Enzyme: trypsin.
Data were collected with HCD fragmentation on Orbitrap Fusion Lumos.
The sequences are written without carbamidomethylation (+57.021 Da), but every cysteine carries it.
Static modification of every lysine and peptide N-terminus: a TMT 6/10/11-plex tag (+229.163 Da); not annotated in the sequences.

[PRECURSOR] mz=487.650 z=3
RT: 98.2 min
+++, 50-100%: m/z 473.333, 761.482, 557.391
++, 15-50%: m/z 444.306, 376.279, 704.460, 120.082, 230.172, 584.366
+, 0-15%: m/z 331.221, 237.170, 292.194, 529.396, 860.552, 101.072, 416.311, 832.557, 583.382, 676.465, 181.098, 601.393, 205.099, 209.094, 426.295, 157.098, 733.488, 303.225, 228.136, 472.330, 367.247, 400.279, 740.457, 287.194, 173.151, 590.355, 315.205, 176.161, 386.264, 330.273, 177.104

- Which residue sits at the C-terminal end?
  Lysine (K).

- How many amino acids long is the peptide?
  9 residues long.

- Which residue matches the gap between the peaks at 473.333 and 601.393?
  The gap comes to 128.060. The residue that fits is glutamine (Q), residue mass 128.059.

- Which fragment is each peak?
  376.279  y1
473.333  y2
237.170  y2++
601.393  y3
331.221  b1
444.306  b2
557.391  b3
704.460  b4
761.482  b5
860.552  b6
583.382  y3-H2O
584.366  y3-NH3
740.457  y5-NH3
426.295  b2-H2O
303.225  a1
416.311  a2
529.396  a3
676.465  a4
733.488  a5
832.557  a6
157.098  internal GV
177.104  internal FG-CO
205.099  internal FG
228.136  internal VQ
101.072  immonium Q
120.082  immonium F
230.172  tag ion

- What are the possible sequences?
  TLIFGVQPK, probability 99%